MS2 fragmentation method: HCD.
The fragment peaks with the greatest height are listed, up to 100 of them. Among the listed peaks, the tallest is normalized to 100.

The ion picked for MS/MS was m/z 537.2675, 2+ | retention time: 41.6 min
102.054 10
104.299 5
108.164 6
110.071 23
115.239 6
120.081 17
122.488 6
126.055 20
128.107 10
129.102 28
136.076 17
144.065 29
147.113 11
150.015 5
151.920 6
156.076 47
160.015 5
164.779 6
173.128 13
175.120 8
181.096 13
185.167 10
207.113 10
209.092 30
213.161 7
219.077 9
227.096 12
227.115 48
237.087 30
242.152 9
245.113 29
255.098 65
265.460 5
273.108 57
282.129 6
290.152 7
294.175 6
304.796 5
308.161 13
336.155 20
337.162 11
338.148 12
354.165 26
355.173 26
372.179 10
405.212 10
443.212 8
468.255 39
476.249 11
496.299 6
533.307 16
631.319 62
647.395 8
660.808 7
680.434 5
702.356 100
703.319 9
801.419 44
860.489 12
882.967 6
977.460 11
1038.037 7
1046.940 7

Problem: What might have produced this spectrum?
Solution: (ac)-ETVAYLQAH
ID confidence: 99%

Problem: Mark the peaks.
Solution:
- 102.054: imm(E)
- 110.071: imm(H)
- 136.076: imm(Y)
- 144.065: a1
- 156.076: y1
- 227.115: y2
- 245.113: a2
- 255.098: b2-H2O
- 273.108: b2
- 337.162: y3-H2O
- 338.148: y3-NH3
- 354.165: b3-H2O
- 355.173: y3
- 372.179: b3
- 405.212: int(YLQ)
- 443.212: b4
- 468.255: y4
- 476.249: int(AYLQ)
- 631.319: y5
- 702.356: y6
- 801.419: y7

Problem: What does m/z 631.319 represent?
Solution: The peak at m/z 631.319 comes from y5, that is, the last 5 residues (YLQAH), charge 1+.

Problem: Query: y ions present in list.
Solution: y1, y2, y3, y4, y5, y6 and y7.

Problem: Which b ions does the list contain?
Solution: b2, b3 and b4.

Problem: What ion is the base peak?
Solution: Ion: y6. m/z: 702.356. Corresponds to the last 6 residues (AYLQAH), charge 1+.